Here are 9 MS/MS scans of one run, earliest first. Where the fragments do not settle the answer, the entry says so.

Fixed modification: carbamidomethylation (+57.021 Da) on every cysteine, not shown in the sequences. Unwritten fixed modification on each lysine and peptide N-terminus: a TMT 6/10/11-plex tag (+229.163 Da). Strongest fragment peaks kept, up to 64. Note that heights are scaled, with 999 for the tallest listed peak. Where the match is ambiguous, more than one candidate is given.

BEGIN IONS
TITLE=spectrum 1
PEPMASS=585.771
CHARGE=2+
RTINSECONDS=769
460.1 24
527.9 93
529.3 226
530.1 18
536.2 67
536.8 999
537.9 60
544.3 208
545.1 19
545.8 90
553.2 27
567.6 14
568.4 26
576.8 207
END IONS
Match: TES[+79.9663]PNASR (highly likely, 90%)
Modified residues: phosphorylation on S3; Chemical formula: C41[13C]4H77N13[15N]O20P; Theoretical neutral mass: 1169.5281 Da; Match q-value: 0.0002; Organism: Mus musculus
Interpreted peaks: 536.8 precursor-H3PO4 2+; 529.3 b3-H3PO4; 544.3 y5; 576.8 precursor-H2O 2+; 460.1 b2; 545.1 y5 13C; 530.1 b3-H3PO4 13C

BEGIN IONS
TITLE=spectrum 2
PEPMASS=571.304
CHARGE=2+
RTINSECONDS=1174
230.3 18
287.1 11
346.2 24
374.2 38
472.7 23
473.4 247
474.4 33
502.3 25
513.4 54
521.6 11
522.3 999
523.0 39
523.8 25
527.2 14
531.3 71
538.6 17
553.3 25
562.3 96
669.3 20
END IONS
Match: GSGGT[+79.9663]PK (highly likely, 85%) or GS[+79.9663]GGTPK (less likely, 5%)
Positional isomers that this scan does not fully resolve.
Modified residues: phosphorylation on T5; Chemical formula: C40[13C]8H83N10[15N]2O17P; Theoretical neutral mass: 1140.5946 Da; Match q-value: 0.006; Organism: Mus musculus
Interpreted peaks for the first candidate: 522.3 precursor-H3PO4 2+; 473.4 y2; 562.3 precursor-H2O 2+; 374.2 b2; 474.4 y2 13C; 346.2 a2; 669.3 b5

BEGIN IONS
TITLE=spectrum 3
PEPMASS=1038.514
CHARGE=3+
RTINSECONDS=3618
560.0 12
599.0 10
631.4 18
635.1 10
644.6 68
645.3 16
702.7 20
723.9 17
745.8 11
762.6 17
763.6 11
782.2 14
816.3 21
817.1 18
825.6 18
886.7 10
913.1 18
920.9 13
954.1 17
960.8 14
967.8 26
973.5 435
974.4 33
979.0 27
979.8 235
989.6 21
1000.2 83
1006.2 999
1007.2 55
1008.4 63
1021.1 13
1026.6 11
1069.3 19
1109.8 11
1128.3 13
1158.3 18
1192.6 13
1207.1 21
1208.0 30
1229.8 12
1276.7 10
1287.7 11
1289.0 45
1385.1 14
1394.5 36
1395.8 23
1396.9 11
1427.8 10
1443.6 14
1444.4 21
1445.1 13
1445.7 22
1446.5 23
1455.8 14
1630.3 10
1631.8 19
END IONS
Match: ENSAAPS[+79.9663]PGRPQSAS[+79.9663]PAKEEQK (about even, 45%) or ENSAAPSPGRPQS[+79.9663]AS[+79.9663]PAKEEQK (about even, 40%)
Positional isomers that this scan does not fully resolve.
Organism: Mus musculus
Interpreted peaks for the first candidate: 1006.2 precursor-H3PO4 3+; 644.6 y7 2+; 1207.1 y17 2+; 702.7 b12-H3PO4 2+

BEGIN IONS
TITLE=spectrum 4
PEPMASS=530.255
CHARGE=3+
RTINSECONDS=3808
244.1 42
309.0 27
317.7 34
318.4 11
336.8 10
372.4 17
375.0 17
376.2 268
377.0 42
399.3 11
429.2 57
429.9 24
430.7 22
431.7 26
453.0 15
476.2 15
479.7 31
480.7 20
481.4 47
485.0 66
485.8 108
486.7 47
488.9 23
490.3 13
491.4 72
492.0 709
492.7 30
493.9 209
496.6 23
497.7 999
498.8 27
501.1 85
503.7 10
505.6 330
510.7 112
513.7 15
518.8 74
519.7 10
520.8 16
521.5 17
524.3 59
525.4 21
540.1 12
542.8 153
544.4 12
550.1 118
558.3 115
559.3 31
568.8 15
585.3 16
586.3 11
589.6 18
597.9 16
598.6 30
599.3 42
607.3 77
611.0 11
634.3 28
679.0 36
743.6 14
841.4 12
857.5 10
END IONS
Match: SLES[+79.9663]DNEEK (highly likely, 90%) or S[+79.9663]LESDNEEK (less likely, 10%)
Positional isomers that this scan does not fully resolve.
Modified residues: phosphorylation on S4; Chemical formula: C57[13C]8H108N13[15N]2O28P; Theoretical neutral mass: 1587.7435 Da; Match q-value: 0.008; Organism: Mus musculus
Interpreted peaks for the first candidate: 497.7 precursor-H3PO4 3+; 505.6 y2; 376.2 y1; 493.9 b7-H3PO4 2+; 542.8 b7 2+; 558.3 b8-H3PO4 2+; 377.0 y1 13C

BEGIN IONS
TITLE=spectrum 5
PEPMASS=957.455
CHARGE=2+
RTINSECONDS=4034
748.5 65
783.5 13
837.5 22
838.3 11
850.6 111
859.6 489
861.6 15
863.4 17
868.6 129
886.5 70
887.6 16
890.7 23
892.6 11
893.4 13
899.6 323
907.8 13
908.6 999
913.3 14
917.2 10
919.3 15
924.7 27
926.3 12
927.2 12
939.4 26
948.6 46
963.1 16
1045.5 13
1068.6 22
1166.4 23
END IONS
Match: S[+79.9663]SSVTS[+79.9663]IDKESR (less likely, 15%) or SSS[+79.9663]VTS[+79.9663]IDKESR (less likely, 15%) or SS[+79.9663]SVTS[+79.9663]IDKESR (less likely, 15%) or SSSVT[+79.9663]S[+79.9663]IDKESR (less likely, 10%)
Positional isomers that this scan does not fully resolve.
Interpreted peaks for the first candidate: 908.6 precursor-H3PO4 2+; 748.5 y4; 948.6 precursor-H2O 2+; 1166.4 b8; 1068.6 b8-H3PO4; 1045.5 y7-H3PO4

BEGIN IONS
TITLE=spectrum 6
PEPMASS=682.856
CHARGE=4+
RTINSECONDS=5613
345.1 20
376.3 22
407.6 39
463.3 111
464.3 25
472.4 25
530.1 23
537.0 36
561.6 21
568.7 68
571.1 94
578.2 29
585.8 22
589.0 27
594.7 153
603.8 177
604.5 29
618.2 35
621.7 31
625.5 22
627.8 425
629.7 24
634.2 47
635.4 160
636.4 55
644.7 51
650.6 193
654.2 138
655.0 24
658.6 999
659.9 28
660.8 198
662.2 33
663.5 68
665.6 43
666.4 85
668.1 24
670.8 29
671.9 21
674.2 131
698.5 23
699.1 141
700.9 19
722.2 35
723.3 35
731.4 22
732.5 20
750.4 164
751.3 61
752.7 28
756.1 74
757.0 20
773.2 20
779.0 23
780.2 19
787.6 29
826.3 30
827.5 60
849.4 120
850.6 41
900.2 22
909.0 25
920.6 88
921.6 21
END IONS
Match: SAKS[+79.9663]EESLTSLHAVDGDSK (less likely, 35%) or S[+79.9663]AKSEESLTSLHAVDGDSK (less likely, 35%) or SAKSEESLTS[+79.9663]LHAVDGDSK (less likely, 15%) or SAKSEESLT[+79.9663]SLHAVDGDSK (less likely, 10%)
Positional isomers that this scan does not fully resolve.
Organism: Mus musculus
Interpreted peaks for the first candidate: 658.6 precursor-H3PO4 4+; 603.8 b12 3+; 750.4 y5; 635.4 y4; 699.1 b15 3+; 849.4 y6; 463.3 y2; 920.6 y7; 666.4 b15-H3PO4 3+; 751.3 y5 13C; 636.4 y4 13C; 850.6 y6 13C; 537.0 b6-H3PO4 2+; 787.6 b11-H3PO4 2+; 472.4 b5-H3PO4 2+; 909.0 y15 2+; 464.3 y2 13C; 921.6 y7 13C

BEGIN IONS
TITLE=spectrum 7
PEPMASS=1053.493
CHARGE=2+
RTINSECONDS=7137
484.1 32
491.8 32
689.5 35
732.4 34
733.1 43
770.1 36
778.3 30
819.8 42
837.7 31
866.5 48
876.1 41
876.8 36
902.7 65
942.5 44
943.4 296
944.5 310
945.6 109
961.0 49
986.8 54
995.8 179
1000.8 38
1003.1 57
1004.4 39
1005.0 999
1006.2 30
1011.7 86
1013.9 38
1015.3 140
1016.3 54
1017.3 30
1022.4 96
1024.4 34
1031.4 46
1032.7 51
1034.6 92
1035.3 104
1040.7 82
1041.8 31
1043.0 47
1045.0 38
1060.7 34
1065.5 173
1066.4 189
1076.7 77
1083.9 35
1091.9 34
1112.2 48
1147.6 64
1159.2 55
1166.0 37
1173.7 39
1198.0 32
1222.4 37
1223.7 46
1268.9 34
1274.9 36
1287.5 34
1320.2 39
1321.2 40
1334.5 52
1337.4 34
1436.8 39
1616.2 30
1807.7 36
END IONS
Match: SSSGLATYS[+79.9663]PPMGAVSER (less likely, 30%) or SSSGLAT[+79.9663]YSPPMGAVSER (less likely, 20%)
Positional isomers that this scan does not fully resolve.
Interpreted peaks for the first candidate: 943.4 y9; 1065.5 b9-H3PO4

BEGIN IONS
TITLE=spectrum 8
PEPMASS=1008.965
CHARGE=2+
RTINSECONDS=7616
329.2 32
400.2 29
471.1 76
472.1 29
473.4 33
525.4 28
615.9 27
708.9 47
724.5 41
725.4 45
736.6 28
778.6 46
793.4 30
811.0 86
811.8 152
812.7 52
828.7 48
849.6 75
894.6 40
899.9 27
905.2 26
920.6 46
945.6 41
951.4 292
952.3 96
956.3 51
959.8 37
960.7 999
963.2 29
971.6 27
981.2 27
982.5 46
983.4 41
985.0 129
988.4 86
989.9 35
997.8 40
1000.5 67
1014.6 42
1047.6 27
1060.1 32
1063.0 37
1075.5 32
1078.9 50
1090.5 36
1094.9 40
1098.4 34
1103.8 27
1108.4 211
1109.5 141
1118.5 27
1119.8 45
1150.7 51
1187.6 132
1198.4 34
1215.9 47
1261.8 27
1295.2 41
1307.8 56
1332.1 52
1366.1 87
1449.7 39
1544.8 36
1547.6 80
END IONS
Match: VAAPSSS[+79.9663]PSAEAEYWR (more likely than not, 65%) or VAAPS[+79.9663]SSPSAEAEYWR (less likely, 10%) or VAAPSS[+79.9663]SPSAEAEYWR (less likely, 10%)
Positional isomers that this scan does not fully resolve.
Organism: Mus musculus
Interpreted peaks for the first candidate: 1108.4 y9; 1109.5 y9 13C; 988.4 b8-H2O; 1449.7 y12; 1090.5 y9-H2O; 329.2 b1; 1075.5 b9-H2O; 400.2 b2

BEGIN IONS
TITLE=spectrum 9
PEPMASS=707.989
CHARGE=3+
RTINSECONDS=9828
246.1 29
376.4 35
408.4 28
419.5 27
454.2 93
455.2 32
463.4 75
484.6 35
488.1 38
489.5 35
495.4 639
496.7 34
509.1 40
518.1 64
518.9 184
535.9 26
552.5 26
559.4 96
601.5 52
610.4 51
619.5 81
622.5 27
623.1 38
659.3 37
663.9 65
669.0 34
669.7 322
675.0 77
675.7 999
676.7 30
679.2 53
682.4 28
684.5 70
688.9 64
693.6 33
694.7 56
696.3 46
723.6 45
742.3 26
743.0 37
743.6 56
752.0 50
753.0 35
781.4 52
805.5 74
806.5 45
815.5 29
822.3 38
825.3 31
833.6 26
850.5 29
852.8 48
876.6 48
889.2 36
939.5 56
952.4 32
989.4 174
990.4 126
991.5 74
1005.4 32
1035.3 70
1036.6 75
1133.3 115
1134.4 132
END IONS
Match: ASYAS[+79.9663]TDQPSWMELAR (about even, 55%) or ASYAST[+79.9663]DQPSWMELAR (less likely, 30%)
Positional isomers that this scan does not fully resolve.
Organism: Mus musculus
Interpreted peaks for the first candidate: 675.7 precursor-H3PO4 3+; 495.4 y8 2+; 989.4 y8; 990.4 y8 13C; 1133.3 b8; 559.4 y9 2+; 454.2 b7-H3PO4 2+; 619.5 y5; 805.5 y6; 610.4 b10-H3PO4 2+; 806.5 y6 13C; 488.1 y4; 1005.4 b7; 246.1 y2; 833.6 b13-H3PO4 2+

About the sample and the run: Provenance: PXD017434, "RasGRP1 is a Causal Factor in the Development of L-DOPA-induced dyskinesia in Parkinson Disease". Sample species: Mus musculus. Experimental condition: material: striatum; treatment: L-DOPA; extract: phosphopeptide enrichment (Fe-NTA). enzyme=trypsin. Note that the data were acquired on Orbitrap Fusion with CID fragmentation. MS2 resolution: low (0.5 m/z tolerance).